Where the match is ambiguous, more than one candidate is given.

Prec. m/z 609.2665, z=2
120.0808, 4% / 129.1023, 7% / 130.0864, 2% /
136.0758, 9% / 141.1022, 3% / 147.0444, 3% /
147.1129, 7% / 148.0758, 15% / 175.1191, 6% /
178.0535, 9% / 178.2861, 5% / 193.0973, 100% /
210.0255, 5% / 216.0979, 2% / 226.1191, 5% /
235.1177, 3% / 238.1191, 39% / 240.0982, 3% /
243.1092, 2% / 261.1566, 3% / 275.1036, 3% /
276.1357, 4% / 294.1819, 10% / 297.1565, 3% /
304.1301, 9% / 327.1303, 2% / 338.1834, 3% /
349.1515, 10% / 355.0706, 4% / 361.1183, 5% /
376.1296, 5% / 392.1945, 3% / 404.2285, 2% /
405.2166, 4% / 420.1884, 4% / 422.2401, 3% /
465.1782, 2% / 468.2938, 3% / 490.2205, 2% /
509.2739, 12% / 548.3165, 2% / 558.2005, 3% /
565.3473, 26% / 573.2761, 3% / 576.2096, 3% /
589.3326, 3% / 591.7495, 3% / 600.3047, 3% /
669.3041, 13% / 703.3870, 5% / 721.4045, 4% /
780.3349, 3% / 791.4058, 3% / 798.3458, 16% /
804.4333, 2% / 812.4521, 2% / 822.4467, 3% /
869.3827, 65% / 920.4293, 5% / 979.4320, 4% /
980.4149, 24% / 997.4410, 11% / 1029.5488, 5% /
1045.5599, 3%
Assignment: [Carbamidomethyl]-YQAEC[Carbamidomethyl]SQFK
Match confidence: 0.90
Competing matches: n/a
Modifications: carbamidomethylation on the N-terminus and carbamidomethylation on C5 | Monoisotopic mass: 1216.5183 Da | Share of listed intensity explained: 61% | Source protein: Desmoplakin (Dsp, E9Q557) | Precursor neutral mass: 1216.518 Da | Order not fixed by the main ion series: none
Matched peaks:
y1+	147.1129
y2+	294.1819
y3+	422.2401
y4+	509.2739
y5+	669.3041
y6+	798.3458
y7+	869.3827
y8+	997.4410
b2+	349.1515
b3+	420.1884
y1-H2O+	129.1023
y1-NH3+	130.0864
y3-H2O+	404.2285
y3-NH3+	405.2166
y6-H2O+	780.3349
y8-H2O+	979.4320
y8-NH3+	980.4149
y8-H2O++	490.2205
a1+	193.0973
a3+	392.1945
internal SQ	216.0979
internal QF	276.1357
internal AEC[Carbamidomethyl]	361.1183
internal C[Carbamidomethyl]SQ	376.1296
Imm-F	120.0808
Imm-Y	136.0758

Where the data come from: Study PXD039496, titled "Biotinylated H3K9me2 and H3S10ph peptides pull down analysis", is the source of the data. Origin (species): Mus musculus. The sample: strain: EGFP-SSC cell line; material: spermatogonial stem cell lysate; time: 48 h differentiation co-culture; extract: biotin-streptavidin peptide pull-down, on-bead digest. Digestion of the proteins employed trypsin. Instrument of acquisition: Orbitrap Fusion Lumos. Multiply charged fragments may be listed at their singly charged m/z, since the data were charge-deconvoluted.